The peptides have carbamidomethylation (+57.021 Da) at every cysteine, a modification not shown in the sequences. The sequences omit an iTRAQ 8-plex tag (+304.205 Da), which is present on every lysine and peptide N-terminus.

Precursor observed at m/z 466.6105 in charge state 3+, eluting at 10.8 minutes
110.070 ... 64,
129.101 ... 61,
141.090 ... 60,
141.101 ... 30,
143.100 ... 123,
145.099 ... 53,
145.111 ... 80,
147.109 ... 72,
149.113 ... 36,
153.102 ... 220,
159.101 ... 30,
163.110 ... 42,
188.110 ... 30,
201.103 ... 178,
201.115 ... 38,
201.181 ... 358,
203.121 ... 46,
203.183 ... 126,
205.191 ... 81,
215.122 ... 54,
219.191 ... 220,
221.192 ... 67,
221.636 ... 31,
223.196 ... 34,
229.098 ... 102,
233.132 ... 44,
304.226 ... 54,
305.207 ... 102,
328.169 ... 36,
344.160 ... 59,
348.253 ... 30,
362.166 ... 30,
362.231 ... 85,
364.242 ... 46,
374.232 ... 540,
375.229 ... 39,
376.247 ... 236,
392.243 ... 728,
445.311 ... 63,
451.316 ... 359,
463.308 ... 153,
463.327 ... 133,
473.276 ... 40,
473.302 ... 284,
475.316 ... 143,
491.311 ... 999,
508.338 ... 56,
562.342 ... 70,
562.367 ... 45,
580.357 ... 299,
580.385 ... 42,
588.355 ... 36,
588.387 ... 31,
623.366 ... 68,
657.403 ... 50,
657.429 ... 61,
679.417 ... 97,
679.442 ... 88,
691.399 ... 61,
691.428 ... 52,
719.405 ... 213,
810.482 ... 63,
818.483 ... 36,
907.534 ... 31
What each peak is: y1 +K at 451.316 | y2 +E at 580.357 | y3 +V at 679.442 | y4 +M at 810.482 | y5 +P at 907.534 | b1 +S at 392.243 | b2 +V at 491.311 | b3 +P at 588.355 | b4 +M at 719.405 | b5 +V at 818.483 | y2-H2O at 562.342 | b2-H2O at 473.302 | a2 at 463.327 | internal-PM at 229.098 | internal-VPM at 328.169
Best match: SVPMVEK 99%
Mods: only the fixed ones; Elemental formula: C48[13C]14H108N14[15N]2O17S; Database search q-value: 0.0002; Protein match: Pyruvate kinase (Ahy_A04g020321, A0A445DHF2); Neutral mass: 1396.810 Da; Order not fixed by the main ion series: none

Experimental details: The origin of the sample is Arachis hypogaea. Enzyme used for proteolysis: trypsin. Instrument of acquisition: TripleTOF 5600.